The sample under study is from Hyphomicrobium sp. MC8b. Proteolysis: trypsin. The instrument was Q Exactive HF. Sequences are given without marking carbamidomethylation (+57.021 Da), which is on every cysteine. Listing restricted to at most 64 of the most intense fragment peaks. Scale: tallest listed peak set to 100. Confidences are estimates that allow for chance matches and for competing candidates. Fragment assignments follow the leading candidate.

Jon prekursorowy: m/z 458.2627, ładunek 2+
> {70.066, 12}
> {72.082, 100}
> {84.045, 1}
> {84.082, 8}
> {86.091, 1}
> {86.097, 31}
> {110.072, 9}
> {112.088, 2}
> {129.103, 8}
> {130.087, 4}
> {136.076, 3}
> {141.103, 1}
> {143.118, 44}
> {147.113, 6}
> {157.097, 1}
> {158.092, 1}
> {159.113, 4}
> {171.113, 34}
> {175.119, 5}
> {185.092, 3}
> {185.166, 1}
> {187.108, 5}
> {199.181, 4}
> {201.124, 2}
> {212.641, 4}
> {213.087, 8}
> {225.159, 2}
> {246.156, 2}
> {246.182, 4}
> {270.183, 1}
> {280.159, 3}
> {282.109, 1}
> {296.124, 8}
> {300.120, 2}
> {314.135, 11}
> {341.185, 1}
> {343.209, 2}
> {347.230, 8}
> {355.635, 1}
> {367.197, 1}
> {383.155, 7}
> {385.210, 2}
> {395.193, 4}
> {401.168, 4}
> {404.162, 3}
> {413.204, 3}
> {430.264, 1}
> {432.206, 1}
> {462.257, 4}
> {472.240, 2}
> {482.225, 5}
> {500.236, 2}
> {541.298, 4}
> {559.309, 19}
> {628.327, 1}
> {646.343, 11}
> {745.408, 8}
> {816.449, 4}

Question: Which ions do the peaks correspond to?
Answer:
  70.066 P immonium
  72.082 V immonium
  84.082 K-NH3 immonium
  129.103 y1-H2O+
  130.087 y1-NH3+
  143.118 a2+
  147.113 y1+
  157.097 internal-SP-CO
  159.113 internal-VS-CO
  171.113 b2+
  185.092 internal-SP
  187.108 internal-VS
  201.124 internal-TV
  213.087 internal-PD
  246.182 y2+
  270.183 b3+
  280.159 y5++
  282.109 internal-SPD-H2O
  296.124 internal-PDT-H2O
  300.120 internal-SPD
  314.135 internal-PDT
  347.230 y3+
  401.168 internal-SPDT
  413.204 internal-PDTV
  462.257 y4+
  541.298 y5-H2O+
  559.309 y5+
  628.327 y6-H2O+
  646.343 y6+
  745.408 y7+
  816.449 y8+

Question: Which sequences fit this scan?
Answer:
#1 VAVSPDTVK, 0.99

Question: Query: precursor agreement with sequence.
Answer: Computed m/z 458.2609, giving +3.9 ppm error.